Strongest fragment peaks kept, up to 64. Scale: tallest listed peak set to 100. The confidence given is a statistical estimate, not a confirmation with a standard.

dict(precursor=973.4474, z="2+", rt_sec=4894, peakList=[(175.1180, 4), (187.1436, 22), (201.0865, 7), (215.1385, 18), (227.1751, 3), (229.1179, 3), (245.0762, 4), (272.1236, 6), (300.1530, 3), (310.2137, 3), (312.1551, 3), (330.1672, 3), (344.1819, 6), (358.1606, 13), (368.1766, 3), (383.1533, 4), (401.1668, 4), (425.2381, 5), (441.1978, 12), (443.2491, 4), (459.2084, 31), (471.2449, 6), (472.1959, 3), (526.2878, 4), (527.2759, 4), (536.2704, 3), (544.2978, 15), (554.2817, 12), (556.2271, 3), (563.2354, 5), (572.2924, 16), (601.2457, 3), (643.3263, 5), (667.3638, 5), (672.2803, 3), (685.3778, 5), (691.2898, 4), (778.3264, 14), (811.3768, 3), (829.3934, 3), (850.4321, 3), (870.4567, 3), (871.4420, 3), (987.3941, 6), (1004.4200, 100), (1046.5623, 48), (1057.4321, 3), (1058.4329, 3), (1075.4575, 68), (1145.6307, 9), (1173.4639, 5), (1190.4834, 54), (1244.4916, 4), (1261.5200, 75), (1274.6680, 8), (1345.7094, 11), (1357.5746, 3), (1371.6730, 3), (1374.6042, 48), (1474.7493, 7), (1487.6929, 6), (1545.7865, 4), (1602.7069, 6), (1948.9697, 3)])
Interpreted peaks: y8 1004.42, y11 1261.52, y9 1075.46, y10 1190.48, y12 1374.60, b4 459.21, a2 187.14, b2 215.14, b5 572.29, a5 544.30, y6 778.33, int. LED 358.16, b5-H2O 554.28, b4-H2O 441.20, y8-NH3 987.39, y14 1602.71, b3 344.18, int. LEDI 471.24, y13 1487.69, b6-H2O 667.36, b6 685.38, y4 563.24, y10-NH3 1173.46, y1 175.12, y5 691.29, int. ED 245.08, y11-NH3 1244.49, b8 871.44, y9-NH3 1058.43, int. DI 229.12, y12-NH3 1357.57, int. LAD 300.15, int. IL 227.18
ID: TLEDILADAPESQNNC(cam)R, 99%
Modified residues: carbamidomethylation on C16; Elemental formula: C78H128N24O32S; Monoisotopic mass: 1944.8847 Da; Mass error: -2.3 ppm; Matched intensity: 77%; Cleavages seen: 12 of 16; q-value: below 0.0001; Species: Homo sapiens; Residues whose order the peaks leave open: T1-L2, P10-E11, N14-C16

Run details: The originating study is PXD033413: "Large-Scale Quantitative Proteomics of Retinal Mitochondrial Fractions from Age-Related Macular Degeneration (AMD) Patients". This one is from Homo sapiens. The sample: material: retinal pigment epithelium, organelle-enriched fraction; clinical group: early AMD (Minnesota Grading System stage 2). Enzymatic digestion was performed using trypsin. Mass spectrometer: Orbitrap Fusion Lumos.